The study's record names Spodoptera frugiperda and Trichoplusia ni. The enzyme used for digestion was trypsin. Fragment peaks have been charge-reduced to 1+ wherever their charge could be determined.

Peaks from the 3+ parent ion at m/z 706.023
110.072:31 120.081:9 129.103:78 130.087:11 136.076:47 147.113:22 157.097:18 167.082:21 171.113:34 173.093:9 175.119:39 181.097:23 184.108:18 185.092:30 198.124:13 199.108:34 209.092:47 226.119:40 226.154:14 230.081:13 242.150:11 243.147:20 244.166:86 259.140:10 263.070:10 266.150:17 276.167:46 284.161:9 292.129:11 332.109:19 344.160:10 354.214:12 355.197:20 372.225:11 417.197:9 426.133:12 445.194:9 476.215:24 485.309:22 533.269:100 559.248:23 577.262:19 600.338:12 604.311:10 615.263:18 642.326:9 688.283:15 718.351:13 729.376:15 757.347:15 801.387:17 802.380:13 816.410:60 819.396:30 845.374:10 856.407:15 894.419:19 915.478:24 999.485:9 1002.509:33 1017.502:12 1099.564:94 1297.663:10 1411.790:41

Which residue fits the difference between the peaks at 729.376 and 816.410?
The two peaks differ by 87.034; this matches serine (S), residue mass 87.032.

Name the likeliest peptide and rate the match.
NKPTYNTPTPSVSEDIQPK (high, 99%)

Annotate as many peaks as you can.
147.113 → y(1)
244.166 → y(2)
372.225 → y(3)
485.309 → y(4)
600.338 → y(5)
729.376 → y(6)
816.410 → y(7)
915.478 → y(8)
1002.509 → y(9)
1099.564 → y(10)
1297.663 → y(12)
243.147 → b(2)
604.311 → b(5)
718.351 → b(6)
819.396 → b(7)
1017.502 → b(9)
129.103 → y(1)-H2O
130.087 → y(1)-NH3
226.154 → y(2)-H2O
354.214 → y(3)-H2O
355.197 → y(3)-NH3
226.119 → b(2)-NH3
801.387 → b(7)-H2O
802.380 → b(7)-NH3
999.485 → b(9)-H2O
157.097 → int(PS-CO)
167.082 → int(PS-H2O)
171.113 → int(PT-CO)
181.097 → int(PT-H2O)
185.092 → int(PS)
199.108 → int(PT)
242.150 → int(IQ)
266.150 → int(PSV-H2O)
284.161 → int(PSV)
332.109 → int(SED)
445.194 → int(SEDI)
476.215 → int(PTYN)
577.262 → int(PTYNT)
615.263 → int(PSVSED)
136.076 → Y immonium